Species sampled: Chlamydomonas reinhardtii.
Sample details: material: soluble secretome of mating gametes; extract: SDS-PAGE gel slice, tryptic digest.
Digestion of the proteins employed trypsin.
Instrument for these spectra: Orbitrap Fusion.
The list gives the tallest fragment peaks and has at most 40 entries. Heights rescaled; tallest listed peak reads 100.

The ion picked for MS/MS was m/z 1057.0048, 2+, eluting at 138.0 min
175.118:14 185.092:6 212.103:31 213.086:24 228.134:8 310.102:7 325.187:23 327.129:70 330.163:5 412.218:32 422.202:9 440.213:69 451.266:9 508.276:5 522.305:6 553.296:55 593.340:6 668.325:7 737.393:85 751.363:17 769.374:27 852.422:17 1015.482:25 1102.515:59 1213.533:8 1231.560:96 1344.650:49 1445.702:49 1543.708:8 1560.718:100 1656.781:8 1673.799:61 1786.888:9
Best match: DPNLLDTIESYDGSAAYLR
Posterior probability: 99%
Molecular formula: C92H141N23O34
Bond coverage: 15 of 18
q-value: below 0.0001
Source protein: Peptidase M16C associated domain-containing protein (CHLRE_01g020918v5, A0A2K3E651)
Residues whose order the peaks leave open: D1-P2, G13-S14, Y17-L18
Peak assignments: 1560.72 y14 | 1231.56 y11 | 737.39 y7 | 327.13 b3 | 440.21 b4 | 1673.80 y15 | 1102.52 y10 | 553.30 b5 | 1344.65 y12 | 1445.70 y13 | 412.22 a4 | 212.10 int(PN) | 769.37 b7 | 1015.48 y9 | 213.09 b2 | 325.19 int(PNL) | 852.42 y8 | 751.36 b7-H2O | 175.12 y1 | 451.27 y3 | 422.20 b4-H2O | 1786.89 y16 | 228.13 int(NL) | 1656.78 y15-NH3 | 310.10 b3-NH3 | 668.33 b6 | 185.09 a2 | 522.31 y4 | 593.34 y5 | 330.16 int(LDT)